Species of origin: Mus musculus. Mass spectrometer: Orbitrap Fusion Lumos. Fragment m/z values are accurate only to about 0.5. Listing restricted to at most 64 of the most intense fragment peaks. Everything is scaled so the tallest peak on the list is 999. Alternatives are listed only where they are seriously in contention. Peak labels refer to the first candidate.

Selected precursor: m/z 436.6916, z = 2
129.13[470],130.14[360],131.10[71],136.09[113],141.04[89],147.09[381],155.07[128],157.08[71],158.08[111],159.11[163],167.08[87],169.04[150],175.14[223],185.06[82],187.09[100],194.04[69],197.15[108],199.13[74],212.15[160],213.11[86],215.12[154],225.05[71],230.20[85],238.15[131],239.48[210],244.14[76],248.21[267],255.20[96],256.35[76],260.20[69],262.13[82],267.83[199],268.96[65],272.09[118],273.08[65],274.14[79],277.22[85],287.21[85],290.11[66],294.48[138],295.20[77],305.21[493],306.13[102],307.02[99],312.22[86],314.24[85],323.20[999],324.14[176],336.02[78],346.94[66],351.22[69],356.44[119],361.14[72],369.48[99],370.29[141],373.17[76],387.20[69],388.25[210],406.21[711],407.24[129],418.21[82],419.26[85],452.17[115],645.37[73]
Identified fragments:
147.09 → y1 +K
248.21 → y2 +T
305.21 → y3 +G
406.21 → y4 +T
260.20 → y5^2+ +L
187.09 → b2 +EG
129.13 → y1-18
230.20 → y2-18
287.21 → y3-18
645.37 → y7-98
323.20 → y7-98^2+
169.04 → b2-18
336.02 → b3-18
159.11 → a2
407.24 → y4 isotope
Rank 1: EGS[Phospho]LTGTK (high)
Mods: phosphorylation on S3; Bond coverage: 6 of 7; Organism: Mus musculus; Residues whose order the peaks leave open: E1-G2